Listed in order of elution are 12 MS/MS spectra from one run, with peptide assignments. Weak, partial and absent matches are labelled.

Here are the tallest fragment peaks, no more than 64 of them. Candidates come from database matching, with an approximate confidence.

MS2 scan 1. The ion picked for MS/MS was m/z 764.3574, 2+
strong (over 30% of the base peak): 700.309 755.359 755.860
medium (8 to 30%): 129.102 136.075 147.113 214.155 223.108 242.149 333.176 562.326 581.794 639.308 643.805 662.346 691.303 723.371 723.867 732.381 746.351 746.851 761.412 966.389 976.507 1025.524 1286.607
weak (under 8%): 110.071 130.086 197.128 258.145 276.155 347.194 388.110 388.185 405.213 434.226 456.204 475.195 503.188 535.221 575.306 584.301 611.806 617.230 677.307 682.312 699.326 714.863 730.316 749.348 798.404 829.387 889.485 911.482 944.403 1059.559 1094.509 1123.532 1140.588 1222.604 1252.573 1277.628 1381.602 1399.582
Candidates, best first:
#1 SYDHNLVDKSAEK plus a sodium ion in place of a proton (+21.982 Da), site not determined (0.90)
Organism: Bacteroides thetaiotaomicron
Matched peaks:
147.113 y1
276.155 y2
347.194 y3
434.226 y4
562.326 y5
699.326 y6
798.404 y7
911.482 y8
1025.524 y9
581.794 y10++
1277.628 y11
639.308 y11++
503.188 b4
617.230 b5
730.316 b6
829.387 b7
966.389 b8
1252.573 b11
1381.602 b12
691.303 b12++
129.102 y1-H2O
130.086 y1-NH3
258.145 y2-H2O
682.312 y6-NH3
475.195 b8-NH3++
223.108 a2
755.359 parent-H2O++
110.071 Imm-H
136.075 Imm-Y
755.860 parent-H2O++ isotope

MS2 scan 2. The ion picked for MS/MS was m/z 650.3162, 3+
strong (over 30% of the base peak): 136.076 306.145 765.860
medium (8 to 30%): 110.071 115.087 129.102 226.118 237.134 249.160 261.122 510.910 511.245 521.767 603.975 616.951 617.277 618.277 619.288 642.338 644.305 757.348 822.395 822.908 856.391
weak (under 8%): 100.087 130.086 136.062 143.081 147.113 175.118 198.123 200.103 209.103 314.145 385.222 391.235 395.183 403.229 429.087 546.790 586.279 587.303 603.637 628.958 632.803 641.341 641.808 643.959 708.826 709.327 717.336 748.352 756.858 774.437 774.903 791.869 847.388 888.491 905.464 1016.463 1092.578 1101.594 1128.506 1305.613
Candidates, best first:
#1 AAYIPQNDNTNKTDQQK (0.90)
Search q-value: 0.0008
Matched peaks:
147.113 y1
403.229 y3
1305.613 y11
717.336 y12++
765.860 y13++
822.395 y14++
143.081 b2
306.145 b3
129.102 y1-H2O
130.086 y1-NH3
385.222 y3-H2O
708.826 y12-NH3++
756.858 y13-H2O++
757.348 y13-NH3++
856.391 b8-NH3
115.087 a2
198.123 int(PQ-CO)
226.118 int(PQ)
136.076 Imm-Y
709.327 y12-NH3++ isotope

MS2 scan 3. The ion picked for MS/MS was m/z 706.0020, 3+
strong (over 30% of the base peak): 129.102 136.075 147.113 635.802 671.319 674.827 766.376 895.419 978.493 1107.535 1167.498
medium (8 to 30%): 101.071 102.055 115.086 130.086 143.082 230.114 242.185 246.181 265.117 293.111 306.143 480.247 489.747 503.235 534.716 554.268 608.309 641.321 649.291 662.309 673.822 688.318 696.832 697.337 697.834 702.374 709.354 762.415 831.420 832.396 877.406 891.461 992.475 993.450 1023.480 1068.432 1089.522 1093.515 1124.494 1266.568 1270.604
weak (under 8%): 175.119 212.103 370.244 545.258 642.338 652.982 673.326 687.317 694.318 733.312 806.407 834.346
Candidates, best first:
#1 IKQTYGN(deam)GETQEGTQSM(ox)VK (0.95)
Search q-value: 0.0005
Matched peaks:
147.113 y1
246.181 y2
480.247 y4
608.309 y5
709.354 y6
766.376 y7
895.419 y8
1023.480 y9
242.185 b2
370.244 b3
806.407 b7
992.475 b9
1093.515 b10
129.102 y1-H2O
130.086 y1-NH3
702.374 y7-CH4SO
831.420 y8-CH4SO
877.406 y8-H2O
503.235 y9-H2O++
733.312 y14-NH3++
993.450 y18-NH3++
101.071 Imm-Q
102.055 Imm-E
136.075 Imm-Y

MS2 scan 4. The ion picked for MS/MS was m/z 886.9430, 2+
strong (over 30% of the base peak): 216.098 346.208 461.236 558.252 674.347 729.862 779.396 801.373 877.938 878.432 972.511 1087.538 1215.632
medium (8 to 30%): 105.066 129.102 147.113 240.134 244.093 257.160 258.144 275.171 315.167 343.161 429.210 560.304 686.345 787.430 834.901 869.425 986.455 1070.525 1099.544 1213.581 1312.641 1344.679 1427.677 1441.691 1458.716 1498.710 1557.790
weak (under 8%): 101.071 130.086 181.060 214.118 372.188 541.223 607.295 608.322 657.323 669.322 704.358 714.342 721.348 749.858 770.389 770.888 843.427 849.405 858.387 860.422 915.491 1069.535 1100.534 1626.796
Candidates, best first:
#1 SQVNEKN(deam)GQINVDAQK (0.99)
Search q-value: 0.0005
Matched peaks:
147.113 y1
275.171 y2
346.208 y3
461.236 y4
560.304 y5
674.347 y6
787.430 y7
915.491 y8
972.511 y9
1087.538 y10
1215.632 y11
608.322 y11++
1344.679 y12
1458.716 y13
729.862 y13++
1557.790 y14
779.396 y14++
843.427 y15++
216.098 b2
315.167 b3
429.210 b4
558.252 b5
686.345 b6
801.373 b7
986.455 b9
1099.544 b10
1213.581 b11
607.295 b11++
1312.641 b12
1427.677 b13
714.342 b13++
1498.710 b14
749.858 b14++
129.102 y1-H2O
130.086 y1-NH3
257.160 y2-H2O
258.144 y2-NH3
657.323 y6-NH3
1069.535 y10-H2O
1441.691 y13-NH3
721.348 y13-NH3++
770.888 y14-NH3++
541.223 b5-NH3
669.322 b6-NH3
877.938 parent-H2O++
878.432 parent-NH3++
214.118 int(VN)
244.093 int(NE)
343.161 int(VNE)
372.188 int(NEK)
101.071 Imm-Q

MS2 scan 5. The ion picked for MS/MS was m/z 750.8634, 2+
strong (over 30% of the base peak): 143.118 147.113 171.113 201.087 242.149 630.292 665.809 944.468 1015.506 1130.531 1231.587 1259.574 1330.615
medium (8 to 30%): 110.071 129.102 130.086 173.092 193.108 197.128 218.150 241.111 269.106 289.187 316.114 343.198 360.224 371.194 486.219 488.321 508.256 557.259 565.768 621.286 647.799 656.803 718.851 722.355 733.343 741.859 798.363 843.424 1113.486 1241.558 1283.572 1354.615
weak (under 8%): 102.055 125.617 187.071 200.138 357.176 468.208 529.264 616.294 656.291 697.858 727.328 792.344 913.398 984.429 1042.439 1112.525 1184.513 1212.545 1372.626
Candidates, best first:
#1 GLAEDATD(-h2o)EEKAAAK (0.45)
#2 GLAEDATDE(-h2o)EKAAAK (0.20)
#3 GLAEDATDEE(-h2o)KAAAK (0.20)
Matched peaks (top candidate):
147.113 y1
218.150 y2
289.187 y3
360.224 y4
488.321 y5
843.424 y8
944.468 y9
1015.506 y10
508.256 y10++
1130.531 y11
565.768 y11++
1259.574 y12
630.292 y12++
1330.615 y13
665.809 y13++
722.355 y14++
171.113 b2
242.149 b3
371.194 b4
486.219 b5
557.259 b6
1212.545 b12
1283.572 b13
1354.615 b14
129.102 y1-H2O
130.086 y1-NH3
200.138 y2-H2O
343.198 y4-NH3
1112.525 y11-H2O
1241.558 y12-H2O
621.286 y12-H2O++
656.803 y13-H2O++
468.208 b5-H2O
143.118 a2
529.264 a6
741.859 parent-H2O++
173.092 int(AT)
187.071 int(DA)
201.087 int(AE)
316.114 int(AED)
102.055 Imm-E

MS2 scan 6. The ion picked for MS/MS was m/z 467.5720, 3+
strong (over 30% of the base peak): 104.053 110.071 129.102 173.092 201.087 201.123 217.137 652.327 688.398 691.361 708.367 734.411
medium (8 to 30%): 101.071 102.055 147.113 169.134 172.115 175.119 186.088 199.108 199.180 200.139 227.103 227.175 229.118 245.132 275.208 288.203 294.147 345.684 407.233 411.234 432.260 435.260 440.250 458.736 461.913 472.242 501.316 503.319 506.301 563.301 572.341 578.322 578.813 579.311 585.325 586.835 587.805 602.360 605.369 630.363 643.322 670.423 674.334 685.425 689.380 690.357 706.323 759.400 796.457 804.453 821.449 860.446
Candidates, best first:
#1 PEGEKTEENVLR (0.99)
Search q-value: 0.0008
Matched peaks:
175.119 y1
288.203 y2
501.316 y4
630.363 y5
759.400 y6
860.446 y7
587.805 y10++
652.327 y11++
227.103 b2
643.322 y11-H2O++
199.108 a2
102.055 Imm-E

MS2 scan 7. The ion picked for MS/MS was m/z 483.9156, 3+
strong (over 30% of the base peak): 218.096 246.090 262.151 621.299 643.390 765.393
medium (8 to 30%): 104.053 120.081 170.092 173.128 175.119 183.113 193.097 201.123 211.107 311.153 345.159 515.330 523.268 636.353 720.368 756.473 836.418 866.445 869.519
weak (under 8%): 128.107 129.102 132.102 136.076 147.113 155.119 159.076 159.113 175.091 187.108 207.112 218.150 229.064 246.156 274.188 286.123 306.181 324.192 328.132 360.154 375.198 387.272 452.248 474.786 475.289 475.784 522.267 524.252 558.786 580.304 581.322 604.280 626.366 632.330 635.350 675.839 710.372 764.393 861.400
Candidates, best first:
#1 VSFGVDQIRDN(deam)AK (0.35)
Matched peaks:
147.113 y1
218.150 y2
558.786 y10++
632.330 y11++
675.839 y12++
187.108 b2
129.102 y1-H2O
201.123 y2-NH3
159.113 a2
306.181 a3
120.081 Imm-F

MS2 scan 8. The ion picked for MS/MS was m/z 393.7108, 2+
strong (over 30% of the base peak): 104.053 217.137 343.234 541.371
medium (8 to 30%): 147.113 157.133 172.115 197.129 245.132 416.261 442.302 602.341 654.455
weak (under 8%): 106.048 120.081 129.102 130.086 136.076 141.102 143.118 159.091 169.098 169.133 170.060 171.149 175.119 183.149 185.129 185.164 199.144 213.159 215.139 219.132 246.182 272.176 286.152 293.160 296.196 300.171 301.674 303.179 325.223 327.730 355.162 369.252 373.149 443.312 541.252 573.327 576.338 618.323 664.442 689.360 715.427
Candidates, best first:
#1 PAGEWVK (0.70)
Matched peaks:
147.113 y1
246.182 y2
618.323 y5
689.360 y6
169.098 b2
355.162 b4
129.102 y1-H2O
130.086 y1-NH3
141.102 a2
159.091 Imm-W

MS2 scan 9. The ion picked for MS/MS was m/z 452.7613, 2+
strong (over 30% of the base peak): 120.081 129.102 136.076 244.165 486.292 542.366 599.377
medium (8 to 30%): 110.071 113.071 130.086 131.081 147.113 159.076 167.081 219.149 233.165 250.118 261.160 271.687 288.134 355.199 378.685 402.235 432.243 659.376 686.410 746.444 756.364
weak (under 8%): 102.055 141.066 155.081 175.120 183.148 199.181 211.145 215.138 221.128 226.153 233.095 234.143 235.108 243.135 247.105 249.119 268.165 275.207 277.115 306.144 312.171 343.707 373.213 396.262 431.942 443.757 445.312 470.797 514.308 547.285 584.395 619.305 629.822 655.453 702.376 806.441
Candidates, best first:
#1 GTFLIEPK (0.99)
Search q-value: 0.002
Matched peaks:
147.113 y1
244.165 y2
486.292 y4
599.377 y5
746.444 y6
159.076 b2
306.144 b3
129.102 y1-H2O
130.086 y1-NH3
226.153 y2-H2O
355.199 y3-H2O
141.066 b2-H2O
288.134 b3-H2O
131.081 a2
443.757 parent-H2O++
215.138 int(IE-CO)
233.165 int(FL-CO)
243.135 int(IE)
261.160 int(FL)
102.055 Imm-E
120.081 Imm-F

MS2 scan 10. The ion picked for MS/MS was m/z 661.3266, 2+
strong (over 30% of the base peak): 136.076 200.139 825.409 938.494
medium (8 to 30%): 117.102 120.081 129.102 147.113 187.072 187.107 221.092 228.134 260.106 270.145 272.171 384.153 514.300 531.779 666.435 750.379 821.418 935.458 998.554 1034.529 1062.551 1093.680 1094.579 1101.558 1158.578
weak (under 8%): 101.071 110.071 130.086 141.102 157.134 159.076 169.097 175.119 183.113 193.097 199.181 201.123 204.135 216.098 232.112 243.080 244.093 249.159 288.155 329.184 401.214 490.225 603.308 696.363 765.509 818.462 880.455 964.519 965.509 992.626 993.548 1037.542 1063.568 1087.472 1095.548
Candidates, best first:
#1 YGYID(-h2o)DVIEPR (0.45)
#2 YGYIDD(-h2o)VIEPR (0.45)
Matched peaks (top candidate):
175.119 y1
272.171 y2
401.214 y3
514.300 y4
825.409 y7
938.494 y8
1101.558 y9
1158.578 y10
221.092 b2
384.153 b3
193.097 a2
136.076 Imm-Y

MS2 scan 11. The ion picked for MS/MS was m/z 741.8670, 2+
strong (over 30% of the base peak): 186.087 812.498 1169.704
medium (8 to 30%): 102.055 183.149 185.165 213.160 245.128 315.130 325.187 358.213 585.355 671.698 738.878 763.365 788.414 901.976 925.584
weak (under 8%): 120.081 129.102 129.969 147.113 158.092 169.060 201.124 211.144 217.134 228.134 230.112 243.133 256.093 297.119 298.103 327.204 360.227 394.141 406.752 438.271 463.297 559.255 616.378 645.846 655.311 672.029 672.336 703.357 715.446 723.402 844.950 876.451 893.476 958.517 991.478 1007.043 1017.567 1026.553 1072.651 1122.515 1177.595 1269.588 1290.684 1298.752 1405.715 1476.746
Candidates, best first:
#1 VIFMDIPSAEMTK with an M+1 precursor (0.75)
Matched peaks:
147.113 y1
763.365 y7
876.451 y8
991.478 y9
1122.515 y10
1269.588 y11
213.160 b2
360.227 b3
129.102 y1-H2O
185.165 a2
102.055 Imm-E
120.081 Imm-F

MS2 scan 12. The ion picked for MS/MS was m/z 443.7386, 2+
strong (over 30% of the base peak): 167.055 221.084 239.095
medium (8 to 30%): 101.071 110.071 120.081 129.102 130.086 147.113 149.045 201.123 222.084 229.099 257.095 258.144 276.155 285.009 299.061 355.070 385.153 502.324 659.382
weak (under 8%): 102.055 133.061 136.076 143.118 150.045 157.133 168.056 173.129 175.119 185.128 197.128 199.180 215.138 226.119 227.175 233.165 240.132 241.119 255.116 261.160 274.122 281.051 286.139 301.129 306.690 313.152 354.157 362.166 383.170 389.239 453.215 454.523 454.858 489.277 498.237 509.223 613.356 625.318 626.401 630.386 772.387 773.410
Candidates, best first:
#1 C(cam)LQ(-nh3)LIEK (0.65)
Matched peaks:
147.113 y1
276.155 y2
389.239 y3
502.324 y4
613.356 y5
274.122 b2
385.153 b3
498.237 b4
129.102 y1-H2O
130.086 y1-NH3
258.144 y2-H2O
102.055 Imm-E

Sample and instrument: The digest was prepared with trypsin. The fragmentation method was HCD, and the measurements were made on Orbitrap Exploris 480.